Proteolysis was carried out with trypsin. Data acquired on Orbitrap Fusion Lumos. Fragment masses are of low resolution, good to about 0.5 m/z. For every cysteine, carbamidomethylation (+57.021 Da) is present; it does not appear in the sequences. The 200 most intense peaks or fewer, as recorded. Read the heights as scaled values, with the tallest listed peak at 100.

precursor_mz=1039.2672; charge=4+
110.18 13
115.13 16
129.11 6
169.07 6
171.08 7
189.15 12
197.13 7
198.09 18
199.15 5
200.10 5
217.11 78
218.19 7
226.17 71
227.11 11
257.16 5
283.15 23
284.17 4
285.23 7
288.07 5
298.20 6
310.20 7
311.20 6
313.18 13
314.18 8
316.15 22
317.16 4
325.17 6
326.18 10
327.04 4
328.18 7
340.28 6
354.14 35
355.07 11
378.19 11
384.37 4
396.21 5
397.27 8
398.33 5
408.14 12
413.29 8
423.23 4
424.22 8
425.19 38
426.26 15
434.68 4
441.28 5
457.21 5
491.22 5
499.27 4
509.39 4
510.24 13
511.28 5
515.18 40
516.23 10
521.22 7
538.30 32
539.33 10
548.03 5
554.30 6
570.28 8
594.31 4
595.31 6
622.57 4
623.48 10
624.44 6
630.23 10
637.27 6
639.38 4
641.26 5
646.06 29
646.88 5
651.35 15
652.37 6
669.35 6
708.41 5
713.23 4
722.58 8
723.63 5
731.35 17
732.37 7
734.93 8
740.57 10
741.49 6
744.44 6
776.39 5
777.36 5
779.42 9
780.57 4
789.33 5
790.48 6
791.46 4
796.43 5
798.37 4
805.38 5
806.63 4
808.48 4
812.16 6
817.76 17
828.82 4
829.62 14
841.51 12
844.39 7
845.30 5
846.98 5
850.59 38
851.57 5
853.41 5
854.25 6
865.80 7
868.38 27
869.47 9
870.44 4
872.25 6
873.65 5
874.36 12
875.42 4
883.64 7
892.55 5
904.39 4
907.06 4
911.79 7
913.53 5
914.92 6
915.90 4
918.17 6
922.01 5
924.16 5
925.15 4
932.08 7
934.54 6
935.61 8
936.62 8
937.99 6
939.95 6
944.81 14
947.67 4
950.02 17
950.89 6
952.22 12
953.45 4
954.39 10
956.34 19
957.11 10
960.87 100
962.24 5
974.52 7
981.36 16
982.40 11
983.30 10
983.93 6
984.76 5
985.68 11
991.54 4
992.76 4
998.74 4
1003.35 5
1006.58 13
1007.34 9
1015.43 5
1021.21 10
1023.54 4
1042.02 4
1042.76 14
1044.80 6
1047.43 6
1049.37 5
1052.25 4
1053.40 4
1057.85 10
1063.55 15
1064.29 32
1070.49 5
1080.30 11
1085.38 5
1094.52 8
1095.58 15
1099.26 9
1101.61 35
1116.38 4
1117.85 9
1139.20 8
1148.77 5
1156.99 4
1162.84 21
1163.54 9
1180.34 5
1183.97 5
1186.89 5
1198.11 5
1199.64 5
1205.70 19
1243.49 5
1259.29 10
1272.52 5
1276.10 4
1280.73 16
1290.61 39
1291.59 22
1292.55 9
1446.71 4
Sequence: TDVPQGAAILGAISGAHHVHQM(+15.99)AEHYGVPVILHTDHCAK [moderate] or TDVPQGSAILGAISGAHHVHQMAEHYGVPVILHTDHCAK [very weak]
The fragments do not clearly separate these candidates.
Measured neutral mass: 4153.040 Da
Ions assigned for the leading candidate:
110.18 → imm(H)
189.15 → a2
217.11 → b2
316.15 → b3
378.19 → y3
413.29 → b4
515.18 → y4
516.23 → y4 13C
630.23 → y5
646.06 → y11++
651.35 → b7-H2O
669.35 → b7
731.35 → y6
732.37 → y6 13C
853.41 → b9
868.38 → y7
869.47 → y7 13C
954.39 → y25+++
981.36 → y8
982.40 → y8 13C
1006.58 → b11-NH3
1021.21 → y27+++ or b30+++
1023.54 → b11
1063.55 → y29+++
1101.61 → y30+++
1139.20 → y31+++
1162.84 → y32+++
1290.61 → y11
1291.59 → y11 13C
1446.71 → y13